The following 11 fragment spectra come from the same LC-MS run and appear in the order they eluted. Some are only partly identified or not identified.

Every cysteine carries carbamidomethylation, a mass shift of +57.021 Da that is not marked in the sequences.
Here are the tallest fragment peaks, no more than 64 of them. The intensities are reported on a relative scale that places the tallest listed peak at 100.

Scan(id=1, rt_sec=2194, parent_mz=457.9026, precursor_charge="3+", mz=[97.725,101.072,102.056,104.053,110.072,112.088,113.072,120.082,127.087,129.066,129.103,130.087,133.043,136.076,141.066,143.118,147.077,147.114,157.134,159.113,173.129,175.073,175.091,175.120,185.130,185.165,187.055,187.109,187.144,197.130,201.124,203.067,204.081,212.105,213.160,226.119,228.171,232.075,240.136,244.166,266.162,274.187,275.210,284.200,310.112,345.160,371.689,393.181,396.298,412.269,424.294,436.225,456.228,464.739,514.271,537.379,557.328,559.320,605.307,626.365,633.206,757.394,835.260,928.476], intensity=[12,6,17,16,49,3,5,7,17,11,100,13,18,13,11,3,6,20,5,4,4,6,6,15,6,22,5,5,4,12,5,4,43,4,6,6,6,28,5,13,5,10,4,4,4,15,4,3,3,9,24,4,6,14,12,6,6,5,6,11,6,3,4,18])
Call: CAIVGNMDVHKK (high)
Assignments:
147.114: y1
275.210: y2
412.269: y3
626.365: y5
757.394: y6
436.225: y7 2+
928.476: y8
464.739: y8 2+
514.271: y9 2+
232.075: b2
345.160: b3
129.103: y1-H2O
130.087: y1-NH3
456.228: y8-NH3 2+
133.043: a1
204.081: a2
284.200: int(AIV)
104.053: imm(M)
110.072: imm(H)

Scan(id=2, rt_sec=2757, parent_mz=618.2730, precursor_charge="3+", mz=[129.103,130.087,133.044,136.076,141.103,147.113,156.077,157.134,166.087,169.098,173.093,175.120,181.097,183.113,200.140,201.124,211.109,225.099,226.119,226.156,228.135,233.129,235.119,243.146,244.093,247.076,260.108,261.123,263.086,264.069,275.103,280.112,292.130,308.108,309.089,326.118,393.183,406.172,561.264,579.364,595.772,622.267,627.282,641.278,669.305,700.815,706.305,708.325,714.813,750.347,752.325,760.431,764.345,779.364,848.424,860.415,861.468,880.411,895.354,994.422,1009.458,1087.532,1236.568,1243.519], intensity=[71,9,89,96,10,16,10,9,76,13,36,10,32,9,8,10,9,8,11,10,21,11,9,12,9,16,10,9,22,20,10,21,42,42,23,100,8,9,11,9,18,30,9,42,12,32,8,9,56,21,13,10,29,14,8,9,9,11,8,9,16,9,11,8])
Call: YQNKPHHSECFVCF (high)
Assignments:
166.087: y1
326.118: y2
292.130: b2
406.172: b3
561.264: b9 2+
641.278: b10 2+
714.813: b11 2+
764.345: b12 2+
308.108: y2-H2O
275.103: b2-NH3
706.305: b11-NH3 2+
133.044: imm(C(cam))
136.076: imm(Y)

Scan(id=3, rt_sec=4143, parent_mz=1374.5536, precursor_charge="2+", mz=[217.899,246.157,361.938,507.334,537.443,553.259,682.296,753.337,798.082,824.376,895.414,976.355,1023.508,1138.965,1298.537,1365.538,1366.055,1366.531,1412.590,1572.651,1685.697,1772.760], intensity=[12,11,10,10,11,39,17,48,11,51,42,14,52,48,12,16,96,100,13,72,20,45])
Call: AGNNDSCEQSICNCDKAAAECFAR (high)
Assignments:
246.157: y2
553.259: y4
682.296: y5
753.337: y6
824.376: y7
895.414: y8
1023.508: y9
1572.651: y13
1772.760: y15
1138.965: y19 2+
976.355: b9
1365.538: precursor-H2O 2+
1366.055: precursor-NH3 2+

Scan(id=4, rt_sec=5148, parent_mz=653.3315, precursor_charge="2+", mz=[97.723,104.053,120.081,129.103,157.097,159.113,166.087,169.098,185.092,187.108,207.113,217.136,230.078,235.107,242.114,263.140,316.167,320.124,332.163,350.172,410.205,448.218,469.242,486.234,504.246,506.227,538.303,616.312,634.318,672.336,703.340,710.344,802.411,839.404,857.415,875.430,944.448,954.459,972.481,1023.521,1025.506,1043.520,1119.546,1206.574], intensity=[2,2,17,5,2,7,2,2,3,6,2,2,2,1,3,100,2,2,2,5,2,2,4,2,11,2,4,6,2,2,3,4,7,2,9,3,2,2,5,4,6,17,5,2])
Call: VSFGDKPAPGSPF (high)
Assignments:
166.087: y1
263.140: y2
350.172: y3
504.246: y5
672.336: y7
972.481: y10
1119.546: y11
1206.574: y12
187.108: b2
506.227: b5
634.318: b6
802.411: b8
1043.520: b11
332.163: y3-H2O
486.234: y5-H2O
169.098: b2-H2O
316.167: b3-H2O
616.312: b6-H2O
1025.506: b11-H2O
159.113: a2
157.097: int(SP-CO)
185.092: int(SP)
207.113: int(SF-CO)
235.107: int(SF)
242.114: int(PGS)
320.124: int(FGD)
410.205: int(PAPGS)
448.218: int(FGDK)
120.081: imm(F)

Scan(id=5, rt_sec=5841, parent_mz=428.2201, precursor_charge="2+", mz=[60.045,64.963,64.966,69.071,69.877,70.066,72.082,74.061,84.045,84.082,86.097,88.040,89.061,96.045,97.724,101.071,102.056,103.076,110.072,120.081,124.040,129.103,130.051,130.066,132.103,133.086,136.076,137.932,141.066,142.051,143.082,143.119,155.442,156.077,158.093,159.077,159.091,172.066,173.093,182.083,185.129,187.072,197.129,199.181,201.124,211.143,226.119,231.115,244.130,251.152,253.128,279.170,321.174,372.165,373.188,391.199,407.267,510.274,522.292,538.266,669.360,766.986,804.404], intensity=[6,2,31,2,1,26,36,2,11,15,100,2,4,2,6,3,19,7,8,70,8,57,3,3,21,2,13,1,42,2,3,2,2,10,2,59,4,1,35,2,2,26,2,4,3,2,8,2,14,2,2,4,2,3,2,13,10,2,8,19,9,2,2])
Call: GEFDKFL (medium)
Assignments:
132.103: y1
279.170: y2
407.267: y3
522.292: y4
669.360: y5
187.072: b2
391.199: y6-NH3 2+
159.077: a2
244.130: int(DK)
538.266: int(FDKF)
84.045: imm(E-H2O)
84.082: imm(K-NH3)
86.097: imm(L/I)
88.040: imm(D)
102.056: imm(E)
120.081: imm(F)

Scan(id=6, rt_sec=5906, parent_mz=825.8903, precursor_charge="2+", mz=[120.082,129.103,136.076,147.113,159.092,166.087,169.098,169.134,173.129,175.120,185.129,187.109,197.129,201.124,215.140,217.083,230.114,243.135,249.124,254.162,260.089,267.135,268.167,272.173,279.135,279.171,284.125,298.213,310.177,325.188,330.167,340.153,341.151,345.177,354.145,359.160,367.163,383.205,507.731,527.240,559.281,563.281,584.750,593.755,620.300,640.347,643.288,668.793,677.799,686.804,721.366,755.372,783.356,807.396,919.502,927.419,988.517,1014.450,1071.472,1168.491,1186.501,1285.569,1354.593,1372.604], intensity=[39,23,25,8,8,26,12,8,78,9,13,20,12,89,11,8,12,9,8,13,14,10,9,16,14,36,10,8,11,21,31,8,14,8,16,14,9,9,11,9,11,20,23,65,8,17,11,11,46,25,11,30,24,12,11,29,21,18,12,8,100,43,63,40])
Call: RPEGSLDGDSGDVSLF (high)
Assignments:
166.087: y1
279.171: y2
254.162: b2
383.205: b3
640.347: b6
755.372: b7
927.419: b9
1014.450: b10
507.731: b10 2+
1071.472: b11
1186.501: b12
593.755: b12 2+
1285.569: b13
643.288: b13 2+
1372.604: b14
686.804: b14 2+
527.240: b11-H2O 2+
1168.491: b12-H2O
584.750: b12-H2O 2+
1354.593: b14-H2O
677.799: b14-H2O 2+
169.098: int(VS-H2O)
173.129: int(SL-CO)
187.109: int(VS)
201.124: int(SL)
260.089: int(GDS)
284.125: int(PEG)
359.160: int(SGDV)
120.082: imm(F)

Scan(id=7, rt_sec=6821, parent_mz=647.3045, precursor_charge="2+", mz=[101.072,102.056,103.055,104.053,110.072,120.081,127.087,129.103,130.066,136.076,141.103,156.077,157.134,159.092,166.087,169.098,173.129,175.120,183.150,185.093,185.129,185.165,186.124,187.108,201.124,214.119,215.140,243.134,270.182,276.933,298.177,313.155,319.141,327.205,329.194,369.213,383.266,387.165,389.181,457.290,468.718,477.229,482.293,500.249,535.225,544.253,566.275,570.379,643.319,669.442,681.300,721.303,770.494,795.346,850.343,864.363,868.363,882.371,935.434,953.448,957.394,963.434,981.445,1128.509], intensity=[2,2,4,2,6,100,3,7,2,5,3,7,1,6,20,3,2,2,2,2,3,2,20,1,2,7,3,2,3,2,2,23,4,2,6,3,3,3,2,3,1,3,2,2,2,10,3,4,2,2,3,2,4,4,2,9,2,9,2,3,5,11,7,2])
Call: IEWHDNSVFF (high)
Assignments:
166.087: y1
313.155: y2
243.134: b2
566.275: b4
681.300: b5
795.346: b6
882.371: b7
981.445: b8
1128.509: b9
864.363: b7-H2O
963.434: b8-H2O
215.140: a2
953.448: a8
169.098: int(SV-H2O)
187.108: int(SV)
102.056: imm(E)
110.072: imm(H)
120.081: imm(F)
159.092: imm(W)

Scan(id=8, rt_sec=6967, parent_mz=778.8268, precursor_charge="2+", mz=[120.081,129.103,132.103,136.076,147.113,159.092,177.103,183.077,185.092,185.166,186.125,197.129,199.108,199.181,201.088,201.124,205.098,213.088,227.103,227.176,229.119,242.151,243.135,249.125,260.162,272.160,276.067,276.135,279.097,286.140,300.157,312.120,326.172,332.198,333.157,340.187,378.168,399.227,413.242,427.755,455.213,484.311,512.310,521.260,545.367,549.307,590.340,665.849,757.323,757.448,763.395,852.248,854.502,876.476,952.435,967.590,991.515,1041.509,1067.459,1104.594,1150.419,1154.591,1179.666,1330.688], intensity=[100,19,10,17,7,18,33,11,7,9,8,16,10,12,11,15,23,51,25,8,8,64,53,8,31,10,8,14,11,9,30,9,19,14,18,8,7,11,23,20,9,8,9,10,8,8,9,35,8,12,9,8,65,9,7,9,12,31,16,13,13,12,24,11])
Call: EAESCDCIQGFQL (low); alternatively EAESCDCLQGFQL (low)
Mass alone cannot separate the I and L versions.
Assignments for the leading candidate:
132.103: y1
260.162: y2
201.088: b2
852.248: b7
1150.419: b10
242.151: y2-H2O
243.135: y2-NH3
183.077: b2-H2O
312.120: b3-H2O
333.157: int(QGF)
120.081: imm(F)

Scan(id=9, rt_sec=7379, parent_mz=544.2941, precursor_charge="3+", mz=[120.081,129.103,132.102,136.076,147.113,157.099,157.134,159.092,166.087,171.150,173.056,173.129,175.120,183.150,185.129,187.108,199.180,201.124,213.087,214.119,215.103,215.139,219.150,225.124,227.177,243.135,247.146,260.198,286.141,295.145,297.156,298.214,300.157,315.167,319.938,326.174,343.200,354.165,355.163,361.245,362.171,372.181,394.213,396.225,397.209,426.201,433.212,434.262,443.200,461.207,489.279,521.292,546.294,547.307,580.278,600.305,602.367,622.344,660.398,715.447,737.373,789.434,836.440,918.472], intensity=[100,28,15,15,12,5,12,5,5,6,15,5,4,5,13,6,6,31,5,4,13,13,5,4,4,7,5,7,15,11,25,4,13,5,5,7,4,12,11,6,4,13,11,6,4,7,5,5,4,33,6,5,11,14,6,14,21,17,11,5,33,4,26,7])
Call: DLKQDIEELDATLK (fairly high)
Assignments:
147.113: y1
260.198: y2
361.245: y3
547.307: y5
660.398: y6
789.434: y7
918.472: y8
600.305: b5
129.103: y1-H2O
201.124: a2

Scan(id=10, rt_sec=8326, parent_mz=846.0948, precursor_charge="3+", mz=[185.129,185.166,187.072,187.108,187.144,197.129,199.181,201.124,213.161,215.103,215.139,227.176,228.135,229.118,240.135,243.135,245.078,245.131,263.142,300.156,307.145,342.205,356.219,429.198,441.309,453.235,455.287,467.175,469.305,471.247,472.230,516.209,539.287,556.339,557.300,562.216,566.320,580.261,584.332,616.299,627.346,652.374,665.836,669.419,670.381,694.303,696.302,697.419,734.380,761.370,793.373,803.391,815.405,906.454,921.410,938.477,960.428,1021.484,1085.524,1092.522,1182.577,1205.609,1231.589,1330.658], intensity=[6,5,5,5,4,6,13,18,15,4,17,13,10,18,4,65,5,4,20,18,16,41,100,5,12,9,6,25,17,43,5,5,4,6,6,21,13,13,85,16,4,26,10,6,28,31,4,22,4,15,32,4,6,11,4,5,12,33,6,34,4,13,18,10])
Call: EGLEKIPGYEDVLADIVNLCCK selected as M+1 (high)
Assignments:
307.145: y2
467.175: y3
580.261: y4
694.303: y5
793.373: y6
906.454: y7
1021.484: y8
1092.522: y9
1205.609: y10
187.072: b2
300.156: b3
429.198: b4
557.300: b5
670.381: b6
1231.589: b11
616.299: b11 2+
1330.658: b12
665.836: b12 2+
815.405: b15 2+
539.287: b5-H2O
652.374: b6-H2O
562.216: int(PGYED)

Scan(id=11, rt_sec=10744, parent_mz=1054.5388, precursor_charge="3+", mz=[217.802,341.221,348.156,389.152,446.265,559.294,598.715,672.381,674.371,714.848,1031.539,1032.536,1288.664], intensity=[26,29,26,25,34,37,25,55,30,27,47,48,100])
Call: NLLAM[Oxidation]LPEGPEVLQDAYGSIEDIVEAVEK selected as M+3 (medium); alternatively NLLAM[Oxidation]LPEGPEVLQ[Deamidated]DAYGSIEDIVEAVEK selected as M+2 (very low)
Deamidation and a 13C precursor both add about 1 Da.
Assignments for the leading candidate:
446.265: y4
674.371: y6
1031.539: y9
1288.664: y12
341.221: b3
559.294: b5
672.381: b6
1032.536: y9 M+1

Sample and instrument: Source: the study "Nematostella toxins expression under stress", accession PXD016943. The sample was taken from Nematostella vectensis. Three female polyps per tube frozen in liquid nitrogen, lysed in 8 M urea/400 mM ammonium bicarbonate, centrifuged, BCA assay; 10 µg protein analysed by LC-MS/MS on Q Exactive Plus, label-free quantification, technical triplicates. Conditions of this sample: material: whole polyps (3 females pooled); strain: North Carolina population; treatment: control (20 °C, normal conditions). The protease used was trypsin. Fragmentation method: HCD.